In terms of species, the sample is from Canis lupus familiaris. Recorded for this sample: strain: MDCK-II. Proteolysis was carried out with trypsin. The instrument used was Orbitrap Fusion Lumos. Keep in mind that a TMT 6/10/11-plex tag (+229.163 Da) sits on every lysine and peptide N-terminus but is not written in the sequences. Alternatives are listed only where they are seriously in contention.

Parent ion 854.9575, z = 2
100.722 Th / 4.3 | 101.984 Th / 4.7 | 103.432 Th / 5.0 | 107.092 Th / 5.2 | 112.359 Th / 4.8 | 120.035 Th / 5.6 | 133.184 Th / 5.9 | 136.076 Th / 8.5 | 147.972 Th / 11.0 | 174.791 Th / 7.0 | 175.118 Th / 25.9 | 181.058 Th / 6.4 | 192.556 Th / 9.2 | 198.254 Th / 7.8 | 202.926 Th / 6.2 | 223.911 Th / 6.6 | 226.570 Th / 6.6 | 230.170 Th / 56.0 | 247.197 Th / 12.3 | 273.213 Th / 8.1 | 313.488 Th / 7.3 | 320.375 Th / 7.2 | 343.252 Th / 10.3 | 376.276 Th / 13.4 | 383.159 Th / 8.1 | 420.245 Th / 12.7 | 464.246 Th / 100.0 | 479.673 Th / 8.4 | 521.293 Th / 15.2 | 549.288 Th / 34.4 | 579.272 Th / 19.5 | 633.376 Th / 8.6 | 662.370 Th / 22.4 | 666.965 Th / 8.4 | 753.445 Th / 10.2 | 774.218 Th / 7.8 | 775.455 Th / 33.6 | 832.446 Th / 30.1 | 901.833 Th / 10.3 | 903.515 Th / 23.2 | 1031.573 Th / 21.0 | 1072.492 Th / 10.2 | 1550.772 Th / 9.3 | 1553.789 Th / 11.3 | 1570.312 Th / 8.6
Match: W(kyn)ELLQQVDTSTR
How sure: 0.90
Formula: C71[13C]4H122N19[15N]O25
Precursor mass error: +0.6 ppm
Matched intensity: 55%
Cleavages seen: 9 of 11
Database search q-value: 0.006
Order taken from the database: T9-T11
Fragment ions:
175.12	y1 +R
464.25	y4 +TST
579.27	y5 +D
420.25	b1 +W(kyn)
549.29	b2 +E
662.37	b3 +L
775.46	b4 +L
903.52	b5 +Q
1031.57	b6 +Q
521.29	a2
230.17	cleaved tag